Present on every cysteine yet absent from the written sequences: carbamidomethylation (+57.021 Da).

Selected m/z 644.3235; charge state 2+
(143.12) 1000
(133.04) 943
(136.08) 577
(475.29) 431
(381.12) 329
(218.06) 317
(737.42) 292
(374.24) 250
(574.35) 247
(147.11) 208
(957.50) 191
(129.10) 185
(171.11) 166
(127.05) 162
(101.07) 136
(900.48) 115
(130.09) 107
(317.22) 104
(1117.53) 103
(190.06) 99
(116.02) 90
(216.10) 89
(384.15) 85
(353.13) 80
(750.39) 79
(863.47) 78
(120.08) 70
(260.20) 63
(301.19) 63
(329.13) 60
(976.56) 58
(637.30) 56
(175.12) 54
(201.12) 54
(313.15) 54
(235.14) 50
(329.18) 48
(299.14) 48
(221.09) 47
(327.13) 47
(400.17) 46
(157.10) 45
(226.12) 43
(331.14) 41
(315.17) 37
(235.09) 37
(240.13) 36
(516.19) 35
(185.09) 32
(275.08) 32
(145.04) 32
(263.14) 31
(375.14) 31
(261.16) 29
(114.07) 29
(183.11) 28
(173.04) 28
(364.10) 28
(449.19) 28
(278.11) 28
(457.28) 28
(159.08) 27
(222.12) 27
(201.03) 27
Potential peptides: {"GICGYYVTGGLK": "almost certain"}
Modified residues: only the fixed ones; Molecular formula: C58H90N14O17S; Theoretical neutral mass: 1286.6329 Da; Precursor error: -0.4 ppm; Matched intensity: 80%; Backbone bonds with an ion: 10 of 11; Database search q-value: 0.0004; From protein: Common salivary protein 1, isoform CRA_a (Csap1, A6HCN7); Protein's organism: Rattus norvegicus; Precursor neutral mass: 1286.632 Da; Residues the ladder does not order: G1-I2
Ion assignments: 143.12 [a2]; 133.04 [Imm-C(cam)]; 136.08 [Imm-Y]; 475.29 [y5]; 381.12 [internal CGY]; 218.06 [internal CG]; 737.42 [y7]; 374.24 [y4]; 574.35 [y6]; 147.11 [y1]; 957.50 [y9]; 129.10 [y1-H2O]; 171.11 [b2]; 900.48 [y8]; 130.09 [y1-NH3]; 317.22 [y3]; 1117.53 [y10]; 190.06 [internal CG-CO]; 216.10 [internal TGG]; 384.15 [internal GYY]; 260.20 [y2]; 201.12 [internal VT]; 235.14 [internal YV-CO]; 329.18 [internal TGGL]; 299.14 [internal YY-CO]; 221.09 [internal GY]; 327.13 [internal YY]; 331.14 [b3]; 315.17 [internal VTGG]; 263.14 [internal YV]; 183.11 [internal VT-H2O]; 457.28 [y5-H2O]; 159.08 [internal TG]

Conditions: Taxon: Rattus norvegicus. Protease for the digest: trypsin.